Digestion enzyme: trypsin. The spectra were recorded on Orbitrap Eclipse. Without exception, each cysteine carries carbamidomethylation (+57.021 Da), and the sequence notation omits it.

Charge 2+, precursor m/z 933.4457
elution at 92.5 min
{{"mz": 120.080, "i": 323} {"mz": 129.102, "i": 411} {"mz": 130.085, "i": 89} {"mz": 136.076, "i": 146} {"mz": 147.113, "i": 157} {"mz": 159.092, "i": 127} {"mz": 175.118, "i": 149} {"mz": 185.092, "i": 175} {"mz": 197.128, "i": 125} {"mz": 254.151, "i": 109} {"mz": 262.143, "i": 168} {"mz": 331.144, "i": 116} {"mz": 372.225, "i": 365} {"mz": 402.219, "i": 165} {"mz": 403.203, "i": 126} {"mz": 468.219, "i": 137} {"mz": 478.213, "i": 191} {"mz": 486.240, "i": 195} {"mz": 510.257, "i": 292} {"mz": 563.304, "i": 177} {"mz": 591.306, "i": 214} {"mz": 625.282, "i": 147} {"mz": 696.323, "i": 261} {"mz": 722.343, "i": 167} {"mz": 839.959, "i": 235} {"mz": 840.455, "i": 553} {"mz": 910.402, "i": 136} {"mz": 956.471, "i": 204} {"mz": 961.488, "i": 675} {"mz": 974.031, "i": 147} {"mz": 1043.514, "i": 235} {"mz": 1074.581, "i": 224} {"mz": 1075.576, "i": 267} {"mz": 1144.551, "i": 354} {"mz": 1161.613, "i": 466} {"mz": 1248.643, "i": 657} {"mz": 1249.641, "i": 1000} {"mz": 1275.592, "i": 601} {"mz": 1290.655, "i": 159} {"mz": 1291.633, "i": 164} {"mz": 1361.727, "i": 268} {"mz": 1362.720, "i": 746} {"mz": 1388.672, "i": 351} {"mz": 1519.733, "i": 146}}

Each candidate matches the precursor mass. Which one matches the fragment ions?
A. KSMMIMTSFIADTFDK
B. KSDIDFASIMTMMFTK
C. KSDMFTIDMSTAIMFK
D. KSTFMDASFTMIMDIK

Answer: A, KSMMIMTSFIADTFDK.

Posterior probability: 99%
Interpreted peaks: 120.080: imm(F); 129.102: y1-H2O; 130.085: y1-NH3; 147.113: y1; 262.143: y2; 478.213: b4; 510.257: y4; 563.304: a5; 591.306: b5; 625.282: y5; 696.323: y6; 722.343: b6; 910.402: b8; 956.471: y8; 1043.514: y9; 1144.551: y10; 1275.592: y11; 1388.672: y12; 1519.733: y13